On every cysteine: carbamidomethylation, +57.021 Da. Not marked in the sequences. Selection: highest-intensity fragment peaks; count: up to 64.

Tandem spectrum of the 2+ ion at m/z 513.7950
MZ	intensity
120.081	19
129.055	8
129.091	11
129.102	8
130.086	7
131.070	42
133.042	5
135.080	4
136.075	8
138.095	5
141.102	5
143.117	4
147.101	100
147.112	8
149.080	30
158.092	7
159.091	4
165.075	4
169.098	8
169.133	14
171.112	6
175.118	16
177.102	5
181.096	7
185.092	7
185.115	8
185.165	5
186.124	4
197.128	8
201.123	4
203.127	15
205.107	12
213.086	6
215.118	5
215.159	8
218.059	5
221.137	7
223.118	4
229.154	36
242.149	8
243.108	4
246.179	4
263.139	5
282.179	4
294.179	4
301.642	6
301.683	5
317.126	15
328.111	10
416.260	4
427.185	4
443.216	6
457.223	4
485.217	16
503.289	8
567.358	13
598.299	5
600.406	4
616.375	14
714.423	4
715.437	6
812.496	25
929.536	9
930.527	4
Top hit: PDDVLQLVK (0.80)
Fragment assignments: 229.154 y2-NH3, 328.111 b3, 929.536 y8, 129.102 y1-H2O, 147.112 y1, 130.086 y1-NH3, 185.092 a2, 213.086 b2, 246.179 y2, 427.185 b4, 600.406 y5

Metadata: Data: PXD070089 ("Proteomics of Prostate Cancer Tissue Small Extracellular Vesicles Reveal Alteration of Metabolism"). Source species: Mus musculus. The sample: material: prostate tissue small extracellular vesicles; extract: ultracentrifugation with iodixanol density cushion. Digested with trypsin. The measurements used Q Exactive HF as the mass spectrometer and HCD for fragmentation.